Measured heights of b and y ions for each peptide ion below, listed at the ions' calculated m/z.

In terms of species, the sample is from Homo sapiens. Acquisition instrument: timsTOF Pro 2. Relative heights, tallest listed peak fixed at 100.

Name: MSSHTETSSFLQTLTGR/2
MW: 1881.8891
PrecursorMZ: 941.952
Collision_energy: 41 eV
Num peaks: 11
219.080 100 b2
232.140 82 y2
443.171 61 b4
544.218 51 b5
547.320 57 y5
675.378 38 y6
774.309 30 b7
788.462 78 y7
861.341 28 b8
1022.563 14 y9
1109.595 29 y10

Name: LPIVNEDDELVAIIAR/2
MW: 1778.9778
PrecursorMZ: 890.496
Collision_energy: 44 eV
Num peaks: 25
211.144 43 b2
246.156 40 y2
324.228 81 b3
359.240 81 y3
423.297 100 b4
472.324 52 y4
537.340 52 b5
543.361 60 y5
642.430 55 y6
666.382 41 b6
755.514 23 y7
781.409 22 b7
884.556 23 y8
896.436 16 b8
999.583 18 y9
1025.479 23 b9
1114.610 29 y10
1138.563 15 b10
1237.631 2 b11
1243.653 20 y11
1308.668 7 b12
1357.696 38 y12
1421.752 10 b13
1456.764 10 y13
1569.848 10 y14

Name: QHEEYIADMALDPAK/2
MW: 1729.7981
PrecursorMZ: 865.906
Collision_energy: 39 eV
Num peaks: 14
266.125 60 b2
315.203 100 y3
430.230 34 y4
524.210 25 b4
543.314 30 y5
614.351 45 y6
687.273 25 b5
745.391 75 y7
800.357 11 b6
860.418 38 y8
871.394 40 b7
931.455 42 y9
1117.462 38 b9
1188.499 70 b10

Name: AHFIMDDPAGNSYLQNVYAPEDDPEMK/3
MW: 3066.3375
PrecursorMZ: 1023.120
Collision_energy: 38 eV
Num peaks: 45
278.153 47 y2
356.172 15 b3
407.196 19 y3
469.256 28 b4
480.703 22 y8^2+
504.249 34 y4
516.221 18 y9^2+
585.256 28 b11^2+
597.753 42 y10^2+
600.296 23 b5
619.276 23 y5
628.772 25 b12^2+
704.308 26 y12^2+
710.304 27 b13^2+
715.323 15 b6
734.303 34 y6
766.846 41 b14^2+
768.338 14 y13^2+
824.880 27 y14^2+
830.350 30 b7
830.875 76 b15^2+
863.345 24 y7
887.896 41 b16^2+
906.411 26 y15^2+
927.403 12 b8
937.431 100 b17^2+
960.398 79 y8
998.440 15 b9
1006.949 25 y17^2+
1018.962 26 b18^2+
1031.435 38 y9
1035.460 26 y18^2+
1054.481 40 b19^2+
1055.462 28 b10
1119.505 39 y20^2+
1169.504 11 b11
1177.018 12 y21^2+
1194.498 31 y10
1225.042 5 b22^2+
1256.536 6 b12
1293.567 6 y11
1407.610 5 y12
1419.600 11 b13
1461.123 22 b26^2+
1532.684 12 b14

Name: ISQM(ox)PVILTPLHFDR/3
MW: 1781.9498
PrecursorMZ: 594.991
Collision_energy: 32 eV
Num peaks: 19
287.640 37 y4^2+
329.182 34 b3
392.709 42 y6^2+
437.214 50 y3
476.217 28 b4
499.775 37 y8^2+
573.270 38 b5
574.273 37 y4
605.851 42 y10^2+
654.377 71 y11^2+
672.339 36 b6
687.357 10 y5
727.895 37 y12^2+
784.410 100 y6
785.423 34 b7
885.458 9 y7
998.542 26 y8
999.554 26 b9
1096.607 24 b10

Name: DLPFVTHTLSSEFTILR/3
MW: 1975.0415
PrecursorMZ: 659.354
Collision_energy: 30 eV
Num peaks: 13
229.118 100 b2
326.171 51 b3
456.235 68 b8^2+
502.335 51 y4
583.824 49 y10^2+
649.403 42 y5
652.354 95 y11^2+
752.412 37 y13^2+
778.446 26 y6
825.946 46 y14^2+
865.478 18 y7
874.473 72 y15^2+
1065.594 37 y9

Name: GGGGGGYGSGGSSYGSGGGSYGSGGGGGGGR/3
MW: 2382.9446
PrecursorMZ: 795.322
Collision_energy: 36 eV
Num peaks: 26
346.183 45 y4
403.205 42 y5
441.197 42 y11^2+
460.226 30 y6
484.713 100 y12^2+
506.199 23 b7
517.248 41 y7
570.245 39 y15^2+
574.269 39 y8
613.761 52 y16^2+
642.272 44 y17^2+
650.253 11 b9
661.301 35 y9
707.274 30 b10
718.323 50 y10
723.803 9 y18^2+
764.296 51 b11
810.835 50 y20^2+
851.328 22 b12
881.386 21 y11
939.883 33 y24^2+
968.418 10 y12
1082.461 46 y14
1101.423 21 b14
1158.445 31 b15
1302.498 14 b17

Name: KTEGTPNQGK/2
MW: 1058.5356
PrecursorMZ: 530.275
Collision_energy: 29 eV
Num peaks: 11
332.193 36 y3
359.193 16 b3
446.236 37 y4
517.262 24 b5
543.289 100 y5
644.336 7 y6
701.358 26 y7
728.357 15 b7
830.400 40 y8
913.437 23 b9
931.448 40 y9